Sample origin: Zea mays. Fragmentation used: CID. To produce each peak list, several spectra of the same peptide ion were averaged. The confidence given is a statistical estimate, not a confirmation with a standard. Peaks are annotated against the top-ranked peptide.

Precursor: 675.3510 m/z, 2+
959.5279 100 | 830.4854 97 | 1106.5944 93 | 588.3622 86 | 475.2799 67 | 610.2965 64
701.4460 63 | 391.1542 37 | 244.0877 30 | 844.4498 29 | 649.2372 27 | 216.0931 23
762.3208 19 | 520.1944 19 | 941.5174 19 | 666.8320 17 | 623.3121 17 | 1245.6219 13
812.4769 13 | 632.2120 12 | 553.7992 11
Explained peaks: 475.28 is y4 | 588.36 is y5 | 701.45 is y6 | 830.49 is y7 | 959.53 is y8 | 1106.59 is y9 | 553.80 is y9^2+ | 244.09 is b2 | 391.15 is b3 | 520.19 is b4 | 649.24 is b5 | 762.32 is b6 | 812.48 is y7-H2O | 941.52 is y8-H2O | 632.21 is b5-NH3 | 216.09 is a2 | 666.83 is p-NH3^2+
Peptide candidates:
1) NEFEEILSQLK (prob. 99%)
Theoretical neutral mass: 1348.6874 Da
Cleavages seen: 6 of 10
Order not fixed by the main ion series: N1-E2, S8-K11